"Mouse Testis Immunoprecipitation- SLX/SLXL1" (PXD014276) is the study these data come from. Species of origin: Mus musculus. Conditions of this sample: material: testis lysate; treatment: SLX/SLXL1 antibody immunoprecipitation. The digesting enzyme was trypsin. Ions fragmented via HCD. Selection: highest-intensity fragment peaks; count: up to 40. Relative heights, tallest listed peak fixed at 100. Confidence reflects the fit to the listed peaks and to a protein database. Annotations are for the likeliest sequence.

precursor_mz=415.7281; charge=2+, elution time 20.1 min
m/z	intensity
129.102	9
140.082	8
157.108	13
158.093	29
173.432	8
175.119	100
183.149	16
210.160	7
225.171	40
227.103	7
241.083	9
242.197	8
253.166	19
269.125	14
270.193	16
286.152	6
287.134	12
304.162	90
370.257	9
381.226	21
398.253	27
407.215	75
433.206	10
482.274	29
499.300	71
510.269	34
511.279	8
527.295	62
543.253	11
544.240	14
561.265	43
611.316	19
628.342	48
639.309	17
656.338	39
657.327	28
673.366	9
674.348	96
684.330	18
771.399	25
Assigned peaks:
175.119: y1 +R
304.162: y2 +E
561.265: y5 +EAG
674.348: y6 +L
270.193: b2 +RL
527.295: b5 +EAG
656.338: b6 +E
157.108: y1-H2O
158.093: y1-NH3
286.152: y2-H2O
287.134: y2-NH3
543.253: y5-H2O
544.240: y5-NH3
657.327: y6-NH3
253.166: b2-NH3
381.226: b3-H2O
510.269: b5-NH3
639.309: b6-NH3
242.197: a2
499.300: a5
628.342: a6
407.215: precursor-NH3^2
Suggested sequence: RLEAGER, moderate